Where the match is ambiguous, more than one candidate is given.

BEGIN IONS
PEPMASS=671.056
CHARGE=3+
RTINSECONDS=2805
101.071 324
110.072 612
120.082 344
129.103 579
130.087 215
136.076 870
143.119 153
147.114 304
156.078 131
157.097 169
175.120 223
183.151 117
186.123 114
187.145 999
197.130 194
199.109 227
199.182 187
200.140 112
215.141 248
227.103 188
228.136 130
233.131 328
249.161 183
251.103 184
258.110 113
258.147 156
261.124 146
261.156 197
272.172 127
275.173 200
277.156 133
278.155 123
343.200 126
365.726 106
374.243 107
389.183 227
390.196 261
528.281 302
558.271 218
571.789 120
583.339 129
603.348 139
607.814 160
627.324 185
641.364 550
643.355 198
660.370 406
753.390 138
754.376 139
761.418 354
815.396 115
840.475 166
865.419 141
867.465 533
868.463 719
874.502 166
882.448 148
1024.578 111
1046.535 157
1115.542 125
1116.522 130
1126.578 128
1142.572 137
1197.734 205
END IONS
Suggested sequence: TIQVEDKPIILTGASAINK
Probability correct: 99%
Also possible: -
Modified residues: none
Explained intensity: 33%
Backbone bonds with an ion: 11 of 18
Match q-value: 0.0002
Protein match: Acetyl-CoA carboxylase, mitochondrial (HFA1, P32874)
Location: 1791-1809
Order not shown by the fragments: T1-I2, V4-K7, P8-I9, A14-A16
What each peak is: imm Q (101.07) | y1-H2O (129.10) | y1-NH3 (130.09) | y1 (147.11) | a2 (187.15) | b2-H2O (197.13) | b2 (215.14) | y5-NH3++ (258.15) | y2 (261.16) | b3 (343.20) | y3 (374.24) | y6 (603.35) | y7-NH3 (643.36) | y7 (660.37) | y8 (761.42) | y9 (874.50) | b9 (1024.58) | y12 (1197.73)

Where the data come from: Organism: Saccharomyces cerevisiae. The sample: material: mitochondria; genotype: wild type; method: Orbitrap Exploris 480, DDA positive mode. Peptides were produced with trypsin as the protease. The data were collected using HCD fragmentation.